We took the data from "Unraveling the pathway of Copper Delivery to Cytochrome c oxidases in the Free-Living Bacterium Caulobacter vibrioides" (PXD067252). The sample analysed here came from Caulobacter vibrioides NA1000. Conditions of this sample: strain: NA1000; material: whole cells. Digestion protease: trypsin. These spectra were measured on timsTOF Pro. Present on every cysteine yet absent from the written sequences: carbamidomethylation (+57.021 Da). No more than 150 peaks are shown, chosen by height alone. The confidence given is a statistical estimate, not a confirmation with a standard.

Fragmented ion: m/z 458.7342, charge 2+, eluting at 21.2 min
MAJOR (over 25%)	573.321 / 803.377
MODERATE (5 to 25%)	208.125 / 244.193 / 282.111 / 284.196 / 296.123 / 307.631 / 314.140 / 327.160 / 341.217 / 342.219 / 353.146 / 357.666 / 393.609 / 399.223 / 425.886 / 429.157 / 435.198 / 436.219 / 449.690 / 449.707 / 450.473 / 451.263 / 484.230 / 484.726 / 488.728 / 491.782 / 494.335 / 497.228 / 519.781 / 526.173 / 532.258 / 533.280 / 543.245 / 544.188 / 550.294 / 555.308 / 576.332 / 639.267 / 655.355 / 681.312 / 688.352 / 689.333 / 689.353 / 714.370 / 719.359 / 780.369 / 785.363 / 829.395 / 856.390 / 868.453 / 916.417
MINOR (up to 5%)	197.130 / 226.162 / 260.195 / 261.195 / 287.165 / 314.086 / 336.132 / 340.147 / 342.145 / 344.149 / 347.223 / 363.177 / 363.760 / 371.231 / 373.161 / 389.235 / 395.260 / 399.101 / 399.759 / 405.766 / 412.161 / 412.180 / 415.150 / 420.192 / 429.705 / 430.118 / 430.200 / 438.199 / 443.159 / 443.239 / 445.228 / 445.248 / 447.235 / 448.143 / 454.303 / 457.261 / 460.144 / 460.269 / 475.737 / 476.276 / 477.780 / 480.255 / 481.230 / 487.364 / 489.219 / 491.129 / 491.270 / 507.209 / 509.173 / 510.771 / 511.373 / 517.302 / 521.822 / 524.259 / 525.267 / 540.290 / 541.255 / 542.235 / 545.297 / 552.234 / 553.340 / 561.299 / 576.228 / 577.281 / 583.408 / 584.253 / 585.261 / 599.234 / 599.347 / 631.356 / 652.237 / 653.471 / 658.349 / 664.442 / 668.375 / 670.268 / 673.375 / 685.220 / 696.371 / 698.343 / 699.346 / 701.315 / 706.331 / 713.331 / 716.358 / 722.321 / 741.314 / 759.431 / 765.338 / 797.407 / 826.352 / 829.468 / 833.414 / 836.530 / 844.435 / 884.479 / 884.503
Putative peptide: IDDPSELK
ID confidence: 98%
Alternative assignments: nothing close
Monoisotopic mass: 915.4549 Da | Precursor mass error: -1.2 ppm | Backbone bonds with an ion: 6 of 7 | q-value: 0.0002 | From protein: DNA topoisomerase 4 subunit A (parC, O54478) | Protein positions: 546-553 | Organism: Caulobacter vibrioides | Precursor neutral mass: 915.454 Da | Order taken from the database: L7-K8
Peak labels: y2 at 260.195 | y3 at 389.235 | y4 at 476.276 | y5 at 573.321 | y5++ at 287.165 | y6 at 688.352 | y7 at 803.377 | b3 at 344.149 | y3-H2O at 371.231 | y5-H2O at 555.308 | y7-H2O at 785.363 | b6-H2O at 639.267 | y6 isotope at 689.353